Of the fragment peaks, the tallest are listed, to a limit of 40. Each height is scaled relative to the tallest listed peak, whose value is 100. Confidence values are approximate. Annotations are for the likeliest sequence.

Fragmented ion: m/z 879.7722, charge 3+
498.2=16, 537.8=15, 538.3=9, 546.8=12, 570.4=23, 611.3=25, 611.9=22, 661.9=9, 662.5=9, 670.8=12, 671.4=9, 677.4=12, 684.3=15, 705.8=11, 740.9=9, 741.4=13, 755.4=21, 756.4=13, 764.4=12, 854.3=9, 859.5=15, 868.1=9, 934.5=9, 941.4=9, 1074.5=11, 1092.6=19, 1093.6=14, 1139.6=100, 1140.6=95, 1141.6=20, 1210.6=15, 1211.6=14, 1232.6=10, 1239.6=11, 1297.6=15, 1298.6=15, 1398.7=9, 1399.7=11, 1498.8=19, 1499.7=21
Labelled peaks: y10 1139.6 | y10^2+ 570.4 | y6 755.4 | b12 13C 1499.7 | b12 1498.8 | b8 1092.6 | y4 498.2 | y11 1210.6 | y12 1297.6 | b5-H2O 859.5 | y5 684.3 | y12 13C 1298.6 | y11 13C 1211.6 | b8 13C 1093.6 | y6 13C 756.4 | b3 677.4 | b4 764.4 | b8-H2O 1074.5 | b9 1239.6 | b6 934.5 | y13 1398.7 | y7 854.3 | b12-H2O^2+ 740.9 | y8 941.4
Interpretation: [+304.2071]-GWESLGGTFTSAPTSVAWAHDR
Estimated probability: 0.99
Formula: C112[13C]7H174N30[15N]2O36
Calculated monoisotopic mass: 2636.2944 Da
Matched intensity: 59%
Bonds covered: 13 of 21
Protein match: Putative sialidase (KY5_7050c, A0A291QKH3)
Protein positions: 313-334

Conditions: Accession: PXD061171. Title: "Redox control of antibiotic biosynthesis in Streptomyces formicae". Material from Streptomyces formicae was analysed. Recorded for this sample: material: whole-cell biomass; medium: SFM agar; time: 5 days growth. Digestion protease: trypsin. Fragmentation was carried out by CID, with Orbitrap Eclipse as the instrument. Fragment tolerance: 0.5 m/z.